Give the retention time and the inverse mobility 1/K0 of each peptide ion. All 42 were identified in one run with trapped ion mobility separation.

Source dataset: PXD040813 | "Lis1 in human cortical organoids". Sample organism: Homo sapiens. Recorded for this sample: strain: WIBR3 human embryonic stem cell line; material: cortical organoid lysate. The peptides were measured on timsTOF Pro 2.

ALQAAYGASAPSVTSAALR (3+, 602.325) RT 47.7 min; 1/K0 = 0.912
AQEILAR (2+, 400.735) RT 12.6 min; 1/K0 = 0.732
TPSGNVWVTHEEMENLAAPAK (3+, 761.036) RT 50.8 min; 1/K0 = 0.880
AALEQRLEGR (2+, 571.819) RT 15.3 min; 1/K0 = 0.869
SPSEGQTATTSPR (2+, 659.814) RT 6.8 min; 1/K0 = 0.904
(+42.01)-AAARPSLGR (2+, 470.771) RT 16.7 min; 1/K0 = 0.796
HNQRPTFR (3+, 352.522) RT 3.8 min; 1/K0 = 0.688
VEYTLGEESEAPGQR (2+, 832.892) RT 32.9 min; 1/K0 = 0.991
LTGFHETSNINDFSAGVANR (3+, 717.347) RT 46.5 min; 1/K0 = 0.865
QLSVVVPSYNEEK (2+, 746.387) RT 44.9 min; 1/K0 = 0.972
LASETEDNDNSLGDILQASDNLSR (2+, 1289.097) RT 65.1 min; 1/K0 = 1.238
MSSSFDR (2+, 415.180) RT 9.2 min; 1/K0 = 0.723
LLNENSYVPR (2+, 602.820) RT 34.4 min; 1/K0 = 0.913
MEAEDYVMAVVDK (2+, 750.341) RT 62.6 min; 1/K0 = 0.976
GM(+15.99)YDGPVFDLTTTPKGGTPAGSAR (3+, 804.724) RT 49.6 min; 1/K0 = 0.907
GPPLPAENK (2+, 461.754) RT 13.7 min; 1/K0 = 0.750
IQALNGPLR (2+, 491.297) RT 31.3 min; 1/K0 = 0.792
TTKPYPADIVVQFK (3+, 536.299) RT 49.6 min; 1/K0 = 0.818
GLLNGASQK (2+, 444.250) RT 12.6 min; 1/K0 = 0.765
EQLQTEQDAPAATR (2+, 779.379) RT 17.8 min; 1/K0 = 0.960
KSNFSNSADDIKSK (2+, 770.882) RT 7.7 min; 1/K0 = 0.970
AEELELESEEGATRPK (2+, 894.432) RT 28.2 min; 1/K0 = 1.097
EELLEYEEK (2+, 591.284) RT 33.8 min; 1/K0 = 0.898
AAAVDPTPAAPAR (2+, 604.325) RT 19.1 min; 1/K0 = 0.855
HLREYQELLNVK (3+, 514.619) RT 58.3 min; 1/K0 = 0.790
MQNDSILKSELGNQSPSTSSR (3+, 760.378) RT 36.3 min; 1/K0 = 0.921
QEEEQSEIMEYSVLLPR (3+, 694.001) RT 69.0 min; 1/K0 = 0.896
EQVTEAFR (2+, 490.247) RT 21.6 min; 1/K0 = 0.804
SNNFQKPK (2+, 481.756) RT 0.6 min; 1/K0 = 0.791
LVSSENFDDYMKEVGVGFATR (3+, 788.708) RT 69.4 min; 1/K0 = 0.898
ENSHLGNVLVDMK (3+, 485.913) RT 39.4 min; 1/K0 = 0.748
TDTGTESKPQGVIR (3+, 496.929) RT 11.6 min; 1/K0 = 0.791
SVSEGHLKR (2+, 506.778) RT 2.9 min; 1/K0 = 0.792
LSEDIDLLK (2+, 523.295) RT 49.8 min; 1/K0 = 0.817
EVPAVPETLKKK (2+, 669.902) RT 19.1 min; 1/K0 = 0.941
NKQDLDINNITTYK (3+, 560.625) RT 38.8 min; 1/K0 = 0.774
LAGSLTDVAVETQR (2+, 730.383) RT 42.7 min; 1/K0 = 0.956
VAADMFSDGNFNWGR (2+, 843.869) RT 62.3 min; 1/K0 = 1.011
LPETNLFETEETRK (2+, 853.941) RT 41.0 min; 1/K0 = 1.027
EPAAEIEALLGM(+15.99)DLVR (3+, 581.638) RT 81.9 min; 1/K0 = 0.837
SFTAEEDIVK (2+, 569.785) RT 36.0 min; 1/K0 = 0.866
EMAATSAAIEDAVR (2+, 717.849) RT 43.2 min; 1/K0 = 0.938